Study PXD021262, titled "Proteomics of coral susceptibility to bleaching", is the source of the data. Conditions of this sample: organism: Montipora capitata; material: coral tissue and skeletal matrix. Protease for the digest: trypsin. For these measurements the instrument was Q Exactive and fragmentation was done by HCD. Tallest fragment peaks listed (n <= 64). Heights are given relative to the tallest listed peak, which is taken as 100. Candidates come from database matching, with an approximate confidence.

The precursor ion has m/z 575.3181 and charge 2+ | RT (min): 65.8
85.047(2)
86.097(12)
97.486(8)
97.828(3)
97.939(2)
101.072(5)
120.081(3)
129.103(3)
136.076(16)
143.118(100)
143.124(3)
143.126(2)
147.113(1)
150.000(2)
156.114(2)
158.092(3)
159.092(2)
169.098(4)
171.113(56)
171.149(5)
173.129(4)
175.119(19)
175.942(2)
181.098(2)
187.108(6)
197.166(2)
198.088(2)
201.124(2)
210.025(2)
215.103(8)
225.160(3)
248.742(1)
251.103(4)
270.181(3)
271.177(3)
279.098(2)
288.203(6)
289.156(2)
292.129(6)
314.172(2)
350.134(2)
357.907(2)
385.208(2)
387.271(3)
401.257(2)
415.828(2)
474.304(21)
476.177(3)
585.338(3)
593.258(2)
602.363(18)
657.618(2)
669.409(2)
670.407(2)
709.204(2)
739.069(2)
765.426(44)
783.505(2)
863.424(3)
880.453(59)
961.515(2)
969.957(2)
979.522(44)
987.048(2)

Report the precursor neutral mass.
The value is 1148.622 Da, the product of (m/z − 1.00728) and 2.

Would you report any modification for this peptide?
No reportable modification.

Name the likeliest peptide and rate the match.
AVVDYQSVIR
Confidence in the match: 0.99

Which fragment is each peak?
a2 143.118, y7 880.453, b2 171.113, y6 765.426, y8 979.522, y4 474.304, y1 175.119, y5 602.363, imm(Y) 136.076, imm(L/I) 86.097, int. VD 215.103, int. YQ 292.129, y2 288.203, int. SV 187.108, imm(Q) 101.072, int. SV-H2O 169.098, int. DY-CO 251.103, y2-NH3 271.177, b3 270.181, y7-NH3 863.424, y1-NH3 158.092, y3 387.271, y5-NH3 585.338, y8-H2O 961.515, int. DY 279.098, b4 385.208, int. VVD 314.172